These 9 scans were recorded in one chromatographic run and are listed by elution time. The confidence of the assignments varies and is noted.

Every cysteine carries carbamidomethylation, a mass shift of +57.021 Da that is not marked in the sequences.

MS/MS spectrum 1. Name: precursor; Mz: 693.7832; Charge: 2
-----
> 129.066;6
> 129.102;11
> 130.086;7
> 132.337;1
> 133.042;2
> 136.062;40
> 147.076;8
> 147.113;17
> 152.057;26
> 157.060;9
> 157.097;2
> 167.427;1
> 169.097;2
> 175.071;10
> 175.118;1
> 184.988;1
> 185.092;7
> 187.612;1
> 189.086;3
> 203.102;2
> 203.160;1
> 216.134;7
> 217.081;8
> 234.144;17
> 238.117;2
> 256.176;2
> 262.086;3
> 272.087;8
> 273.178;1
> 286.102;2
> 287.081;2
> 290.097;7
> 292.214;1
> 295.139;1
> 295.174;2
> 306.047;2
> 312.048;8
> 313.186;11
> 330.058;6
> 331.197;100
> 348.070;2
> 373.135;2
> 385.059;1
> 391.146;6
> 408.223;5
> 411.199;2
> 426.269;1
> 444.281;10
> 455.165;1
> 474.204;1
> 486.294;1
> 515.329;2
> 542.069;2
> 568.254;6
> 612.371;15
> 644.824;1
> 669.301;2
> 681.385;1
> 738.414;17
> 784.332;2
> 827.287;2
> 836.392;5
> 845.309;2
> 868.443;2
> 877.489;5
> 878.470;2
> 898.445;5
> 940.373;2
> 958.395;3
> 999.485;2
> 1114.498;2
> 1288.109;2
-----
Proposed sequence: SSDTCGS[+79.9663]PALPSK (0.99)
Explained intensity: 67%
Fragment matches: y1 at 147.11, y2 at 234.14, y3 at 331.20, y4 at 444.28, y6 at 612.37, y8 at 836.39, b2 at 175.07, b3 at 290.10, b4 at 391.15, y1-H2O at 129.10, y1-NH3 at 130.09, y2-H2O at 216.13, y3-H2O at 313.19, y4-H2O at 426.27, y7-H3PO4 at 681.39, y8-H3PO4 at 738.41, y9-H3PO4 at 898.45, y10-H3PO4 at 999.49, b2-H2O at 157.06, b3-H2O at 272.09, b4-H2O at 373.14, b9-H3PO4 at 845.31, b10-H3PO4 at 958.40, a2 at 147.08, int(PS-CO) at 157.10, int(PA) at 169.10, int(PS) at 185.09, int(DT-CO) at 189.09, int(DT) at 217.08, int(TC) at 262.09, int(CGS[+79.9663]) at 385.06, Imm-C(cam) at 133.04

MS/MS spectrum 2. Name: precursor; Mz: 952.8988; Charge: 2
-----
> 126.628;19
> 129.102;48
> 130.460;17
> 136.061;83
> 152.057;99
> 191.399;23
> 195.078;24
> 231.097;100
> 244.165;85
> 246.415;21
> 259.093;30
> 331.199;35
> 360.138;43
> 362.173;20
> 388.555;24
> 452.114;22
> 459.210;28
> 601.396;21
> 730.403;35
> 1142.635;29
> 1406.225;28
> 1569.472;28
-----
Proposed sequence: TEEVLS[+79.9663]PDGS[+79.9663]PSKSPSK (0.65) or TEEVLSPDGS[+79.9663]PSKS[+79.9663]PSK (0.10) or TEEVLSPDGSPS[+79.9663]KS[+79.9663]PSK (0.05)
The peaks do not settle the modification site.
Fragment matches (top candidate): y3 at 331.20, y7 at 730.40, b2 at 231.10, b3 at 360.14, b4 at 459.21, y1-H2O at 129.10

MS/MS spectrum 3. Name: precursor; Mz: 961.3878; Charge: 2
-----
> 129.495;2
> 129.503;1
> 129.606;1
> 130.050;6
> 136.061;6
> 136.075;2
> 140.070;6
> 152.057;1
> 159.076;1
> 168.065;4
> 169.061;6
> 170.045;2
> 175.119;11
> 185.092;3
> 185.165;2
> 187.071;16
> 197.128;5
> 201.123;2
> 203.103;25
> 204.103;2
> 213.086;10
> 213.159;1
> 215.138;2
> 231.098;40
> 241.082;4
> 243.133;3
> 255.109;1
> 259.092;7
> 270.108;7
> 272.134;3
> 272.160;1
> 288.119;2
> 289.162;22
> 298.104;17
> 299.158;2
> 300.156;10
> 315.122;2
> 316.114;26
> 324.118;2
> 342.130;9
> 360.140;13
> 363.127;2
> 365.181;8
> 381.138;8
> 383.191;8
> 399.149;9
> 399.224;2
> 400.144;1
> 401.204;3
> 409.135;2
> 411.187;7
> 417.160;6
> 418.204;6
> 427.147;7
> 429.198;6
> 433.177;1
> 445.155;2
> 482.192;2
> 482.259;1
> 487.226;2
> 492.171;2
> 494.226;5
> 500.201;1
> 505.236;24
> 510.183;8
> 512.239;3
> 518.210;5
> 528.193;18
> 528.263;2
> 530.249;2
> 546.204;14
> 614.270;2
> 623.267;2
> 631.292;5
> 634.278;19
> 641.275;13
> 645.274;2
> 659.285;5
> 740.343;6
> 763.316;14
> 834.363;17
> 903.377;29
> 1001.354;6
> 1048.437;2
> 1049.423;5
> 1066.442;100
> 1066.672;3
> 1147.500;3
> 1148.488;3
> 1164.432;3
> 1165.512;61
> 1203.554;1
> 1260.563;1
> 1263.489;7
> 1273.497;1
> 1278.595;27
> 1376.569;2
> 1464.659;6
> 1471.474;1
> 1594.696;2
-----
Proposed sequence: TEEGEIVYS[+79.9663]AEESENR (0.99)
Explained intensity: 80%
Fragment matches: y1 at 175.12, y2 at 289.16, y3 at 418.20, y4 at 505.24, y5 at 634.28, y6 at 763.32, y7 at 834.36, y8 at 1001.35, y10 at 1263.49, y11 at 1376.57, b2 at 231.10, b3 at 360.14, b4 at 417.16, b5 at 546.20, b6 at 659.29, y2-NH3 at 272.13, y4-H2O at 487.23, y8-H3PO4 at 903.38, y8-H2O++ at 492.17, y9-H3PO4 at 1066.44, y10-H3PO4 at 1165.51, y11-H3PO4 at 1278.60, y13-H3PO4 at 1464.66, b2-H2O at 213.09, b3-H2O at 342.13, b4-H2O at 399.15, b5-H2O at 528.19, b6-H2O at 641.28, b7-H2O at 740.34, a2 at 203.10, a5 at 518.21, a6 at 631.29, int(EG-CO) at 159.08, int(EG-H2O) at 169.06, int(IV-CO) at 185.17, int(EG) at 187.07, int(IV) at 213.16, int(EI-CO) at 215.14, int(EE-H2O) at 241.08, int(EI) at 243.13, int(EE) at 259.09, int(EEG-H2O) at 298.10, int(GEI) at 300.16, int(EEG) at 316.11, int(GEIV) at 399.22, int(EGEI) at 429.20, int(EEGE) at 445.16, Imm-Y at 136.08

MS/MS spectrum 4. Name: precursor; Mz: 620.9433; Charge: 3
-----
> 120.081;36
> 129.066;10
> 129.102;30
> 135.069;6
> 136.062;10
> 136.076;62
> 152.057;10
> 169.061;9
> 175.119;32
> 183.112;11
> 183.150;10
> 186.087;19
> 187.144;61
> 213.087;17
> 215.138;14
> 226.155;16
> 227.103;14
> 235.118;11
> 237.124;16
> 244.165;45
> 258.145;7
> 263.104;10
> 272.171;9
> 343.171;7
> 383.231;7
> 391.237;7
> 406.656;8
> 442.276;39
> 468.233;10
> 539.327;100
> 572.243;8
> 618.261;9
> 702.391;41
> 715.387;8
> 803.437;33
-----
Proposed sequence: GQES[+79.9663]EYGNITYPPAVR (0.60) or GQESEY[+79.9663]GNITYPPAVR (0.30)
The peaks do not settle the modification site.
Fragment matches (top candidate): y1 at 175.12, y4 at 442.28, y5 at 539.33, y6 at 702.39, y7 at 803.44, b2 at 186.09, b2-NH3 at 169.06, int(IT-CO) at 187.14, int(IT) at 215.14, Imm-Y at 136.08

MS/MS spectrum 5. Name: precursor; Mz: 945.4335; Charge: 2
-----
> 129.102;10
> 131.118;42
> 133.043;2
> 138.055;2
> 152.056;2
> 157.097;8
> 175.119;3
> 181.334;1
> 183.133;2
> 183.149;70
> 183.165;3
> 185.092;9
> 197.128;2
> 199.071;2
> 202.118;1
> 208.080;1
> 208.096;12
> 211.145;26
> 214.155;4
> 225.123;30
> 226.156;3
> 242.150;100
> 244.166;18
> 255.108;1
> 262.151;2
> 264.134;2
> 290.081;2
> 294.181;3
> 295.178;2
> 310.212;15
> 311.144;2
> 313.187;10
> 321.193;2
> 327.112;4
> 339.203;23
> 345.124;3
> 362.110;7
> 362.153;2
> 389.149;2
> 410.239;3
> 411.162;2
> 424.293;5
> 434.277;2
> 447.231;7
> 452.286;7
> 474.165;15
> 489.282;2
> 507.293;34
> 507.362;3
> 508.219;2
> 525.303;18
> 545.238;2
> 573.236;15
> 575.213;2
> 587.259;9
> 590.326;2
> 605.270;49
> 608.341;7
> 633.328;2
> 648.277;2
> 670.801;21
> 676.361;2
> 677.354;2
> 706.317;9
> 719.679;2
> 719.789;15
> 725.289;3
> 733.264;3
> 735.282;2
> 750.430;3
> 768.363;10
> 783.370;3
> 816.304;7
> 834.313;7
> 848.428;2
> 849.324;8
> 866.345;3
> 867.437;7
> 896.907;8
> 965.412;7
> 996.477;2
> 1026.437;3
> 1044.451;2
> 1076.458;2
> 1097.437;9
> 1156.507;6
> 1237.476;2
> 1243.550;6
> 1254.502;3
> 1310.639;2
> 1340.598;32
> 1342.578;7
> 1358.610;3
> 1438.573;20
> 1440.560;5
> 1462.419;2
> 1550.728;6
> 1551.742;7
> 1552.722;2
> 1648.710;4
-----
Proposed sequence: LQPLPSCEVCTPPS[+79.9663]PK (0.99)
Explained intensity: 74%
Fragment matches: y2 at 244.17, y3 at 411.16, y4 at 508.22, y5 at 605.27, y6 at 706.32, y7 at 866.35, y8 at 965.41, y12 at 1438.57, y12++ at 719.79, y14 at 1648.71, b2 at 242.15, b3 at 339.20, b4 at 452.29, y1-H2O at 129.10, y2-H2O at 226.16, y3-H3PO4 at 313.19, y4-H3PO4 at 410.24, y5-H3PO4 at 507.29, y5-H2O at 587.26, y6-H3PO4 at 608.34, y7-H3PO4 at 768.36, y7-NH3 at 849.32, y8-H3PO4 at 867.44, y9-H3PO4 at 996.48, y10-H3PO4 at 1156.51, y11-H3PO4 at 1243.55, y12-H3PO4 at 1340.60, y12-H3PO4++ at 670.80, y14-H3PO4 at 1550.73, b2-NH3 at 225.12, b3-H2O at 321.19, b4-H2O at 434.28, a2 at 214.16, a4 at 424.29, int(PS-CO) at 157.10, int(PL-CO) at 183.15, int(PS) at 185.09, int(PL) at 211.15, int(CE) at 290.08, int(PSC-H2O) at 327.11, int(PSC) at 345.12, int(PPS[+79.9663]) at 362.11, int(CEV) at 389.15, int(PSCE) at 474.17, int(PSCEV) at 573.24, int(PSCEVC) at 733.26, Imm-C(cam) at 133.04, y14-H3PO4 iso1 at 1551.74

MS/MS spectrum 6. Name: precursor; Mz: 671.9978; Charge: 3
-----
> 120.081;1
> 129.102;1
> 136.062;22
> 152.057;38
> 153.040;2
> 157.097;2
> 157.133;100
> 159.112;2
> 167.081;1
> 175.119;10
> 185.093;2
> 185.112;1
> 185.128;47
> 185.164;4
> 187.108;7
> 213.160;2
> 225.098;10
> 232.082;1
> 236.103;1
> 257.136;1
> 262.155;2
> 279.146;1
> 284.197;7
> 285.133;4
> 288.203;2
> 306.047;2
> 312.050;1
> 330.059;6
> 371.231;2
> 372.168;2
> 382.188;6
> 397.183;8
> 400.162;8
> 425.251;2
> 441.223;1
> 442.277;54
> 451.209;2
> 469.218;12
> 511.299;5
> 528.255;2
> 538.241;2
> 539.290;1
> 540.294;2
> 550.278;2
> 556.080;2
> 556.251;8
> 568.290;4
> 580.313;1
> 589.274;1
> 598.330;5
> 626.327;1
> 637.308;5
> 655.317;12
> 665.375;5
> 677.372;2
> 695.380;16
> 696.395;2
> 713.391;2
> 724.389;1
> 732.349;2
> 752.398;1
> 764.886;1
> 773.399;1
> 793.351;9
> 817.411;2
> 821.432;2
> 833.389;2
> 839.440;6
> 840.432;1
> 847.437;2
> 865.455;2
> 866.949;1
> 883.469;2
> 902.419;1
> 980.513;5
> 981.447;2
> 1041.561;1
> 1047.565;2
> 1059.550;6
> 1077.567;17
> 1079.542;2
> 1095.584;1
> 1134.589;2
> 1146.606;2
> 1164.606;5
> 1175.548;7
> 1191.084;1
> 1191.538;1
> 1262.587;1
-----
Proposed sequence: AIVSPFHSPPSTPSS[+79.9663]PGIR (0.95) or AIVSPFHSPPSTPS[+79.9663]SPGIR (0.05)
The peaks do not settle the modification site.
Explained intensity: 67%
Fragment matches (top candidate): y1 at 175.12, y2 at 288.20, y4 at 442.28, y7 at 793.35, y7++ at 397.18, y9 at 981.45, y11 at 1175.55, y12 at 1262.59, b2 at 185.13, b3 at 284.20, b4 at 371.23, b8 at 839.44, y4-NH3 at 425.25, y5-H3PO4 at 511.30, y6-H3PO4 at 598.33, y7-H3PO4 at 695.38, y9-H3PO4 at 883.47, y10-H3PO4 at 980.51, y11-H3PO4 at 1077.57, y11-H3PO4++ at 539.29, y12-H3PO4 at 1164.61, y15-H3PO4++ at 773.40, b8-H2O at 821.43, a2 at 157.13, int(SP-CO) at 157.10, int(VS-CO) at 159.11, int(SP-H2O) at 167.08, int(SP) at 185.09, int(IV-CO) at 185.16, int(VS) at 187.11, int(IV) at 213.16, int(HS) at 225.10, int(FH) at 285.13, int(FHS) at 372.17, int(PFH) at 382.19, int(SPFH) at 469.22, Imm-F at 120.08

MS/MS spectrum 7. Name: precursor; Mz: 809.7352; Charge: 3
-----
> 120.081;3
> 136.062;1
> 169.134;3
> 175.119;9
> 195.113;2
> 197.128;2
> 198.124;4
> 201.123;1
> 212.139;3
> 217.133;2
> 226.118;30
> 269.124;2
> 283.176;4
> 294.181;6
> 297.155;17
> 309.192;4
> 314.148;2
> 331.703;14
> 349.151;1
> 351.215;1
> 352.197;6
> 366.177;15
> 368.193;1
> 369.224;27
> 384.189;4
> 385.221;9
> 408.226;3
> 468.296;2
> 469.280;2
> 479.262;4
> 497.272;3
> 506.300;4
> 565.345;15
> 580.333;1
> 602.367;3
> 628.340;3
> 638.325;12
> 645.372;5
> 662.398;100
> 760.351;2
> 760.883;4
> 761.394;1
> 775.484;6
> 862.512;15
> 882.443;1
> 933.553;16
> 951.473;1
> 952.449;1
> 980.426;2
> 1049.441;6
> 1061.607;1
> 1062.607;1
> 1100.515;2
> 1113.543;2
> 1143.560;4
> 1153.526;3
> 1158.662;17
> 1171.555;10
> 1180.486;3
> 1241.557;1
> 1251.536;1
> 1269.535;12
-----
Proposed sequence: VERPSS[+79.9663]PFSMAPQASLPPVPPR (0.75) or VERPS[+79.9663]SPFSMAPQASLPPVPPR (0.20)
The peaks do not settle the modification site.
Fragment matches (top candidate): y1 at 175.12, y3 at 369.22, y4 at 468.30, y5 at 565.35, y5++ at 283.18, y6 at 662.40, y6++ at 331.70, y7 at 775.48, y8 at 862.51, y9 at 933.55, y10 at 1061.61, y11 at 1158.66, b3 at 385.22, b8 at 980.43, b11 at 1269.54, y3-H2O at 351.22, y3-NH3 at 352.20, y6-NH3 at 645.37, b3-NH3 at 368.19, b6-H3PO4 at 638.33, b8-H3PO4 at 882.44, b9-H2O at 1049.44, b10-H3PO4 at 1100.52, b10-H2O at 1180.49, b11-H3PO4 at 1171.56, a2 at 201.12, int(PV-CO) at 169.13, int(PP) at 195.11, int(PV) at 197.13, int(PQ-CO) at 198.12, int(PQ) at 226.12, int(PPV) at 294.18, int(APQ) at 297.16, int(PQAS) at 384.19, int(PQASL) at 497.27, Imm-F at 120.08, y10 iso1 at 1062.61

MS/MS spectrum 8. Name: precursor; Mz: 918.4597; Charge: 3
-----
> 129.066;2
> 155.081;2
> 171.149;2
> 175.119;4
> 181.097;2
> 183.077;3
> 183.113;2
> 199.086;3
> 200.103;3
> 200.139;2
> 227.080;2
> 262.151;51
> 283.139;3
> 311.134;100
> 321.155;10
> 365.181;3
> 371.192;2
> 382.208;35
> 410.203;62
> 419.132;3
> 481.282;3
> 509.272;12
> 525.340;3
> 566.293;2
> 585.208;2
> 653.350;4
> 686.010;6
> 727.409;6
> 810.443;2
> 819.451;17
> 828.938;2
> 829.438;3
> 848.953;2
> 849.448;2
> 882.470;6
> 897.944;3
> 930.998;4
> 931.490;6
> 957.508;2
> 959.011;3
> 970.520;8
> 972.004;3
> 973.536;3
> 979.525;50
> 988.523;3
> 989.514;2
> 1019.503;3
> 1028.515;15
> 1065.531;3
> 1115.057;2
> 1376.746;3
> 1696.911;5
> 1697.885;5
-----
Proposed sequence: QAQVVGDPPGS[+79.9663]PSPVQRPTTLALDSR (0.80) or QAQVVGDPPGSPS[+79.9663]PVQRPTTLALDSR (0.05)
The peaks do not settle the modification site.
Fragment matches (top candidate): y1 at 175.12, y2 at 262.15, y9 at 973.54, y13++ at 727.41, y15++ at 819.45, y19++ at 1028.52, b2 at 200.10, y15-H2O++ at 810.44, y17-H3PO4++ at 882.47, y18-H3PO4++ at 931.00, y19-H3PO4++ at 979.53, y19-H2O++ at 1019.50, b2-NH3 at 183.08, b3-NH3 at 311.13, b4-NH3 at 410.20, b5-NH3 at 509.27, b6-NH3 at 566.29, int(PG) at 155.08, int(VVGD) at 371.19, int(PPGS[+79.9663]) at 419.13

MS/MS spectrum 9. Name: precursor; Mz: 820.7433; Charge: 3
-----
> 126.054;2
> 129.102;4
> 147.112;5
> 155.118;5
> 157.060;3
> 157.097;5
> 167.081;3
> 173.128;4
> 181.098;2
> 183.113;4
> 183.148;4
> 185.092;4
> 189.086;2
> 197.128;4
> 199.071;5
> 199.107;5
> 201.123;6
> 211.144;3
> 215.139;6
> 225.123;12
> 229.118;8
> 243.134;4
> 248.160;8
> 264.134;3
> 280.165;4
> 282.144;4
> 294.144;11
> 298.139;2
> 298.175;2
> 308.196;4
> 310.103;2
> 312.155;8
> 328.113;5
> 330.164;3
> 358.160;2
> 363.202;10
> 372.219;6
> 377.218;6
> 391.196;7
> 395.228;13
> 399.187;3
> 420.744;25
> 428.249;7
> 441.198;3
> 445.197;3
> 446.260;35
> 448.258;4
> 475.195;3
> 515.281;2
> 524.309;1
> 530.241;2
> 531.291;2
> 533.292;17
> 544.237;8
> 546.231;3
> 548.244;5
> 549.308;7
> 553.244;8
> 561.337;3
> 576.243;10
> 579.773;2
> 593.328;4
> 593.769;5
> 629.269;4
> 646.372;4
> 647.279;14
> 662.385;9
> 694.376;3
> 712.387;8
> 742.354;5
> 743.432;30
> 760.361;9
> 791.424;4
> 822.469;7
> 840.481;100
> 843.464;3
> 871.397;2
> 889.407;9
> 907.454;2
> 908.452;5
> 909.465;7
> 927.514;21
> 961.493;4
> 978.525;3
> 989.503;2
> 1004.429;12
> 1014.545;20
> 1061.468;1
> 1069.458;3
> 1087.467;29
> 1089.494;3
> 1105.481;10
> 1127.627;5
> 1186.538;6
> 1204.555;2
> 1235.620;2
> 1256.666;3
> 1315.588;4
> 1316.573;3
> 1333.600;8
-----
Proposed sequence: TPS[+79.9663]PLALEDTVELSSPPLSPTTK (0.95)
Explained intensity: 79%
Fragment matches: y1 at 147.11, y2 at 248.16, y4 at 446.26, y5 at 533.29, y6 at 646.37, y7 at 743.43, y7++ at 372.22, y8 at 840.48, y8++ at 420.74, y9 at 927.51, y10 at 1014.55, y11 at 1127.63, y12 at 1256.67, b2 at 199.11, b5 at 576.24, b6 at 647.28, b7 at 760.36, b8 at 889.41, b9 at 1004.43, b10 at 1105.48, b11 at 1204.56, b12 at 1333.60, y1-H2O at 129.10, y4-H2O at 428.25, y5-H2O at 515.28, y8-H2O at 822.47, b2-H2O at 181.10, b6-H3PO4 at 549.31, b6-H2O at 629.27, b7-H3PO4 at 662.39, b7-H2O at 742.35, b8-H3PO4 at 791.42, b8-H2O at 871.40, b10-H2O at 1087.47, b11-H2O at 1186.54, b12-H3PO4 at 1235.62, b12-H2O at 1315.59, a5 at 548.24, int(SP-CO) at 157.10, int(SP-H2O) at 167.08, int(TV-CO) at 173.13, int(TV-H2O) at 183.11, int(PL-CO) at 183.15, int(SP) at 185.09, int(TV) at 201.12, int(PL) at 211.14, int(LE-CO) at 215.14, int(LE-H2O) at 225.12, int(VE) at 229.12, int(LE) at 243.13, int(SPP-H2O) at 264.13, int(PLS-H2O) at 280.17, int(SPP) at 282.14, int(PLS) at 298.18, int(PPL) at 308.20, int(TVE-H2O) at 312.16, int(TVE) at 330.16, int(LED) at 358.16, int(SPPL) at 395.23, int(PS[+79.9663]PL) at 475.20, int(PLALE) at 524.31, int(PS[+79.9663]PLA) at 546.23, int(PPLSPT) at 593.33

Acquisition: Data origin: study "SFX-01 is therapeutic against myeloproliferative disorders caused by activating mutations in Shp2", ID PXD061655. Source species: Mus musculus. Recorded for this sample: material: CD11b+ myeloid bone marrow cells; genotype: Ptpn11 D61G heterozygous; time: 2 h; medium: serum-free medium; extract: TiO2-enriched phosphopeptides. Protease: trypsin. The mass spectrometer used for acquisition was Q Exactive.